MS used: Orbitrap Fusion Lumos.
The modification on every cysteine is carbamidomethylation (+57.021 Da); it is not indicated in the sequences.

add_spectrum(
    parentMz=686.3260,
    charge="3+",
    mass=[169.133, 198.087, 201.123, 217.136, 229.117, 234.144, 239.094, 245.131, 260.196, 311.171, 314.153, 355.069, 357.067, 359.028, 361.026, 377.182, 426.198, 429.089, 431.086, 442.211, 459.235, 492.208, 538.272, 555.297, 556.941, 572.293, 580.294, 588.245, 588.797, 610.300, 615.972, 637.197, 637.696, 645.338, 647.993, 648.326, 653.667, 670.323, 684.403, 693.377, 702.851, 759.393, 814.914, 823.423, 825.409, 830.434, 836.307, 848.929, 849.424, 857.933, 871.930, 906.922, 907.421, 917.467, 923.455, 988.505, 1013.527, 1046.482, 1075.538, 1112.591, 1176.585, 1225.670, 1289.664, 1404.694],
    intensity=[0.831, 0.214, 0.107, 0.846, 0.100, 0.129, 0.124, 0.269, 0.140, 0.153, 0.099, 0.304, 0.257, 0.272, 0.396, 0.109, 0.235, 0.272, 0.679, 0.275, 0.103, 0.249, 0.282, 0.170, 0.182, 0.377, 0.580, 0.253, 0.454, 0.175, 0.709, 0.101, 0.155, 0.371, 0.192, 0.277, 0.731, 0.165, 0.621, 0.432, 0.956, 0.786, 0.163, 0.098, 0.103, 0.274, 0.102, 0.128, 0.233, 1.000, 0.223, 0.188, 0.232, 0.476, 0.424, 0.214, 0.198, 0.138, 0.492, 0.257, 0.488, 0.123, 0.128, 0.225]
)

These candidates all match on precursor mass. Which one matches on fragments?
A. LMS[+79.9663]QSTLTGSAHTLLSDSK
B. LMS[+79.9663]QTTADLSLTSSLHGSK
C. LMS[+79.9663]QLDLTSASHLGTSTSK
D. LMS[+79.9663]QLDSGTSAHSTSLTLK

Answer: C

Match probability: 99%
Fragment ions:
mz,ion
201.123,int LD-CO
217.136,a2+
229.117,int LD
234.144,y2+
245.131,b2+
314.153,b3-H3PO4+
442.211,b4-H3PO4+
459.235,y9++
538.272,y11++
555.297,b5-H3PO4+
580.294,y6+
588.797,y12++
645.338,y13++
653.667,precursor-H3PO4+++
670.323,b6-H3PO4+
693.377,y7+
702.851,y14++
759.393,y15++
814.914,y16-NH3++
823.423,y16++
830.434,y8+
857.933,y17-H3PO4++
906.922,y17++
907.421,y17++ iso1
917.467,y9+
923.455,y18-H3PO4++
988.505,y10+
1075.538,y11+
1176.585,y12+
1289.664,y13+
1404.694,y14+